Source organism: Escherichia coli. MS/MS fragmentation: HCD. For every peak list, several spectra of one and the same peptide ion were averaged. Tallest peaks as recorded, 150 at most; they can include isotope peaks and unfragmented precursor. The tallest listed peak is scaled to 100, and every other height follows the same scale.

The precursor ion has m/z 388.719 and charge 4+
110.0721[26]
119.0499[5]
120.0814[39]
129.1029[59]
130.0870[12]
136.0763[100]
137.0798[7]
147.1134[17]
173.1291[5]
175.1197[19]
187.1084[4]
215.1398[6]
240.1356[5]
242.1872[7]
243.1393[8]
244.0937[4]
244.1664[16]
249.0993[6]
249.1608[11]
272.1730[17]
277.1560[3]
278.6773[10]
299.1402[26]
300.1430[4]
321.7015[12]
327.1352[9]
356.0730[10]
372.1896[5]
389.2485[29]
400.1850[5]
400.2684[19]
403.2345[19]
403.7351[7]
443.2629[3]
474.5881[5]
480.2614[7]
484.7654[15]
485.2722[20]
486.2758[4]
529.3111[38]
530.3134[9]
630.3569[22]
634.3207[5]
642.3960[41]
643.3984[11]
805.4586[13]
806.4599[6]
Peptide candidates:
* LKQDVYYLEKPR (very high)
Mods: none | Matched intensity: 60% | Bonds covered: 10 of 11 | Protein match: Phosphotransferase RcsD (rcsD, P39838) | Location: 95-106 | Species: Escherichia coli | Order not fixed by the main ion series: Q3-D4
Assignments:
imm Y	136.0763
imm Y isotope	137.0798
y1	175.1197
b2	242.1872
b4++	243.1393
internal QD	244.0937
internal YL-CO	249.1608
y2	272.1730
internal YL	277.1560
internal YY-CO	299.1402
internal YY-CO isotope	300.1430
y5++	321.7015
internal YY	327.1352
internal KQD	372.1896
y3	400.2684
y6++	403.2345
y6++ isotope	403.7351
y11+++	480.2614
y7++	484.7654
b4	485.2722
b4 isotope	486.2758
y4	529.3111
y4 isotope	530.3134
y5	642.3960
y5 isotope	643.3984
y6	805.4586
y6 isotope	806.4599